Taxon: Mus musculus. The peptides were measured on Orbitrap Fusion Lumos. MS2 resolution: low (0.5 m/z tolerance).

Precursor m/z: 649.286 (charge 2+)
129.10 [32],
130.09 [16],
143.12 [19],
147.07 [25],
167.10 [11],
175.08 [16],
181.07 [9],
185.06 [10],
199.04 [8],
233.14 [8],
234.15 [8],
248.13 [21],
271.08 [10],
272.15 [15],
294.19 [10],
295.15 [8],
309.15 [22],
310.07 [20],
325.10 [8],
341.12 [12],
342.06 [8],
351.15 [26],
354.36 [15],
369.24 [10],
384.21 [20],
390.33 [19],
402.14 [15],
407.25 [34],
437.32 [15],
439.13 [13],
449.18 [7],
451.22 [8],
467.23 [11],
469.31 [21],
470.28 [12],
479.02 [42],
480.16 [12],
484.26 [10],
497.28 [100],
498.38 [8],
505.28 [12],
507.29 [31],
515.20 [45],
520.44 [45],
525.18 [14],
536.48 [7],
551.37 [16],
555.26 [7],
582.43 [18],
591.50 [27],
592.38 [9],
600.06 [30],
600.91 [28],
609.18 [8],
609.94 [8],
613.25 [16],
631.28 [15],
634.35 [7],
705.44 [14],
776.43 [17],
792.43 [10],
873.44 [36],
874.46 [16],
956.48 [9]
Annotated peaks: y1 +K at 147.07, y4 +QNM at 520.44, y5++ +Q at 325.10, y6 +G at 705.44, y7 +A at 776.43, b3 +KPT(+79.97) at 407.25, y1-H2O at 129.10, y10-H3PO4++ at 536.48, b3-H3PO4 at 309.15, b3-NH3 at 390.33, b4-NH3 at 505.28, p-H3PO4++ at 600.06
Suggested sequence: KPT(+79.97)DAGQQNMK, probability 99%
PTMs: phosphorylation on T3
Formula: C49H85N16O21PS
Matched intensity: 23%
Cleavages seen: 6 of 10
Neutral mass: 1296.557 Da
Order not fixed by the main ion series: K1-T3, Q8-M10